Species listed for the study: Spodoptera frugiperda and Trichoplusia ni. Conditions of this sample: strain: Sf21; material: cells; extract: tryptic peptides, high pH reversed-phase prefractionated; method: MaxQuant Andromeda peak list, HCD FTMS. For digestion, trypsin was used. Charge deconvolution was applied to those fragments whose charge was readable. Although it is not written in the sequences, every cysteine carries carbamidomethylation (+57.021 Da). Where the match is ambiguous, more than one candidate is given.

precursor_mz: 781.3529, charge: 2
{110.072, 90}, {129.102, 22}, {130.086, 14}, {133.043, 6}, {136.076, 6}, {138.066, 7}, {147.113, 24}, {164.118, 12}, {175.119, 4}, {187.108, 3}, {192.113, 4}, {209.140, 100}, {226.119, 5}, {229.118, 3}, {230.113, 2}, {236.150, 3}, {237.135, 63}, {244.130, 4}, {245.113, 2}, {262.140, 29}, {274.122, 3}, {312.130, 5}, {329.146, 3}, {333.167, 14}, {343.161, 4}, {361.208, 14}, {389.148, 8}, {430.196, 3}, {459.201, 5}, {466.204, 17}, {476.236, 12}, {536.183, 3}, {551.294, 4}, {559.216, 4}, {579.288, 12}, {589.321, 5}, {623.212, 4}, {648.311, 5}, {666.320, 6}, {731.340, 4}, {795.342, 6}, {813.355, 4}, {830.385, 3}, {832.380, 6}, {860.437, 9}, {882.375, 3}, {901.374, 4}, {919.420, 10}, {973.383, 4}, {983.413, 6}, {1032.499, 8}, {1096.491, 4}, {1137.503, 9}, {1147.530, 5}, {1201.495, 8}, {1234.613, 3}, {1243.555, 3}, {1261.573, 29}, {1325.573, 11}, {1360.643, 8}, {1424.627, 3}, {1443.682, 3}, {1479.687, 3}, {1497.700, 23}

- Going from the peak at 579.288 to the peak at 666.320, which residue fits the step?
  The spacing of 87.032 matches serine (S), whose residue mass is 87.032.

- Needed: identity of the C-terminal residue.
  Lysine, K.

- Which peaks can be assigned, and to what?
  y1 147.11, y2 262.14, y3 361.21, y4 476.24, y5 589.32, y8 983.41, y9 1096.49, y11 1325.57, y12 1424.63, b2 237.14, b4 466.20, b5 579.29, b6 666.32, b7 813.36, b8 973.38, b10 1201.50, y1-H2O 129.10, y1-NH3 130.09, y2-H2O 244.13, y2-NH3 245.11, y6-H2O 731.34, y8-CH4SO 919.42, y9-CH4SO 1032.50, y10-CH4SO 1147.53, y11-CH4SO 1261.57, y12-CH4SO 1360.64, b3-H2O 333.17, b6-H2O 648.31, b7-H2O 795.34, b10-CH4SO 1137.50, a2 209.14, a5 551.29, internal-DL 229.12, internal-CL 274.12, internal-VND 329.15, internal-NDL 343.16, internal-CLD 389.15, internal-NDLS 430.20, internal-M(ox)CLD 536.18, imm(H) 110.07, imm(C(cam)) 133.04

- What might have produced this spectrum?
  HVNDLSM(ox)CLDVDK
Estimated confidence: almost certain
Next best: n/a

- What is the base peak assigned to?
  The ion at m/z 209.140 is a2, corresponding to the first 2 residues (HV), charge 1+, minus CO.

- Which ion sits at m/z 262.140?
  m/z: 262.140 | Ion: y2 | Description: the last 2 residues (DK), charge 1+